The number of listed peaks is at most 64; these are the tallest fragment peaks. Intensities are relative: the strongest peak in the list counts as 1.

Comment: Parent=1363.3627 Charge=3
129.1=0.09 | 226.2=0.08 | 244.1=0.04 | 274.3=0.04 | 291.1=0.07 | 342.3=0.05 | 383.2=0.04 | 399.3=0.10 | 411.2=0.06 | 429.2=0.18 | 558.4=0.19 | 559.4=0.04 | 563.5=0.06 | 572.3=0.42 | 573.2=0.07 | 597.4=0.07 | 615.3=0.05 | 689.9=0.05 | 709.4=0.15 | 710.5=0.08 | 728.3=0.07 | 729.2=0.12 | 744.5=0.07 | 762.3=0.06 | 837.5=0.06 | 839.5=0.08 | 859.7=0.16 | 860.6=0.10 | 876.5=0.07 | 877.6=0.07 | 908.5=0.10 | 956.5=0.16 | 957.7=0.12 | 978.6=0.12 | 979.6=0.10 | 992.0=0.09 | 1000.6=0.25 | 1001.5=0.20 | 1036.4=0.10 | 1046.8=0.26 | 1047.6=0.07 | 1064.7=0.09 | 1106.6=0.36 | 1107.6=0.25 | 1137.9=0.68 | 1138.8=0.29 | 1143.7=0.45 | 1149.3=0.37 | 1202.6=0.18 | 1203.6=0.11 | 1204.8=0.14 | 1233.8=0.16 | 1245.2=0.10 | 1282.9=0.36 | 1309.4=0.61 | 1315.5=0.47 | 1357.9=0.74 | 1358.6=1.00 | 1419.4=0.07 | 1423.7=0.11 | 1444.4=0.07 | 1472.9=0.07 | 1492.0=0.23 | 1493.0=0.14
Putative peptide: KDVNDTASFKPPEVASKPPGASLAGPKPVPQSQFSEHDK, probability 90%
Modifications: none
Calculated monoisotopic mass: 4087.0651 Da
Precursor mass error: +0.3 ppm
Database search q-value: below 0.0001
Protein: Tight junction protein 1 (Tjp1, P39447)
Taxon: Mus musculus
Peak identities: y3 +HDK = 399.3, y5 +SE = 615.3, y6 +F = 762.3, y10 = 1202.6, y16^2 = 876.5, y22^2 = 1137.9, y24^2 +SK = 1245.2, y29^2 = 1492.0, b5 = 572.3, b7 +TA = 744.5, b9 +SF = 978.6, b10 +K = 1106.6, b18^2 = 956.5, b24^2 = 1204.8, y1-18 = 129.1, y5-18 = 597.4, b2-18 = 226.2, a4 = 429.2, b5 13C = 573.2, b10 13C = 1107.6

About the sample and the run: Organism: Mus musculus. Conditions of this sample: strain: TX1072 female embryonic stem cell line or derived clone; material: embryonic stem cell nuclear extract; extract: anti-FLAG immunoprecipitation, on-bead digest. Digestion protease: trypsin. Fragmentation was carried out by HCD, with Orbitrap Fusion as the instrument. Expect fragment mass errors of up to 0.5 m/z.